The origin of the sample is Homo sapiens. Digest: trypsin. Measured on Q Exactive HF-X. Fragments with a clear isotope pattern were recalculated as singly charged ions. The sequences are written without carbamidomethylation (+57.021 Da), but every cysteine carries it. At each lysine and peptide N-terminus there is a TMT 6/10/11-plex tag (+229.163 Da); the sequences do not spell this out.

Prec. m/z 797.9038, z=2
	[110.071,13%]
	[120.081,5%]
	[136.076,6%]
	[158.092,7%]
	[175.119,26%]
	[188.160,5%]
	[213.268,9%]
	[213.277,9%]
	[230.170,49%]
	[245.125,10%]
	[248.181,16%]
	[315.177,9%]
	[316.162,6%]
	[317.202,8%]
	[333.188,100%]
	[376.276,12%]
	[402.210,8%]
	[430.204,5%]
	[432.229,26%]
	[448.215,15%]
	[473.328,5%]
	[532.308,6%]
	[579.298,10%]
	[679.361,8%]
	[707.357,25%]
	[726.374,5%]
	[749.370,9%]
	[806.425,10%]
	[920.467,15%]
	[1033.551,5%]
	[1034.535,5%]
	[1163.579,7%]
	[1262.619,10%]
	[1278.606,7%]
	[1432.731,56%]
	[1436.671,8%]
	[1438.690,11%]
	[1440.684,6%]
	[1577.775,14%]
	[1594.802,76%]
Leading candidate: SDFQVNLNN(deam)ASR
Certainty: secure
Modifications: deamidation on N9
Formula: C64[13C]4H108N19[15N]O24
Calculated monoisotopic mass: 1593.7950 Da
Error: -1.2 ppm
Bond coverage: 10 of 11
Organism: Homo sapiens
Matched peaks:
- y1 +R, 175.119
- y3 +AS, 333.188
- y4 +N(deam), 448.215
- y10, 1163.579
- y11 +D, 1278.606
- b1 +S, 317.202
- b2 +D, 432.229
- b3 +F, 579.298
- b4 +Q, 707.357
- b5 +V, 806.425
- b6 +N, 920.467
- b7 +L, 1033.551
- b9 +NN(deam), 1262.619
- y1-NH3, 158.092
- y2-NH3, 245.125
- y3-H2O, 315.177
- y3-NH3, 316.162
- y4-H2O, 430.204
- a4, 679.361
- p, 1594.802
- imm. F, 120.081
- tag ion, 230.170